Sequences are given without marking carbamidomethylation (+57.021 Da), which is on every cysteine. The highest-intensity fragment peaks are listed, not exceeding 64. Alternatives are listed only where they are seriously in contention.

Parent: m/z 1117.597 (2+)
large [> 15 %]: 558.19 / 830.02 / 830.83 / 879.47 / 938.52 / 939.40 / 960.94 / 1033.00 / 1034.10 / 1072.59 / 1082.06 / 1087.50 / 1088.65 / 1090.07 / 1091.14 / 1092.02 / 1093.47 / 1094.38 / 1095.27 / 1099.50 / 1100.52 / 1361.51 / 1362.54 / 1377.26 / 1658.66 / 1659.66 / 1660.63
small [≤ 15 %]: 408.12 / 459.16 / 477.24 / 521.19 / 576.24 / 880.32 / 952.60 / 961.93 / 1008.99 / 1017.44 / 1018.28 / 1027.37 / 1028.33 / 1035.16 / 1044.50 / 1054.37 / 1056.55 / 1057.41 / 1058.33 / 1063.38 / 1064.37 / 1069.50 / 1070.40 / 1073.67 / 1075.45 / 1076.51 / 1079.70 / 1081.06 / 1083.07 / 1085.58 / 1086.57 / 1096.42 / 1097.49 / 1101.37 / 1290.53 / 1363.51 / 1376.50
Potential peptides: {"SILYVPSIAQQGNNDIINFK": 0.99}
Mods: none
Formula: C101H160N26O31
Theoretical neutral mass: 2233.1743 Da
Intensity explained: 32%
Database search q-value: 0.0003
Residues whose order the peaks leave open: S1-L3, P6-I8, Q11-I16, N18-K20
Interpreted peaks: 408.12 = y3, 459.16 = b4-H2O, 477.24 = b4, 521.19 = y4, 558.19 = b5-H2O, 576.24 = b5, 830.02 = y15(2+), 879.47 = y16(2+), 960.94 = y17(2+), 1017.44 = y18(2+) or y9-NH3, 1054.37 = b10-H2O, 1072.59 = b10, 1073.67 = b10 iso1, 1290.53 = y11, 1361.51 = y12, 1362.54 = y12 iso1, 1658.66 = y15, 1659.66 = y15 iso1

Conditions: The protease here was trypsin. Fragmentation used: CID. Low-resolution MS/MS; allow 0.5 m/z on fragment masses.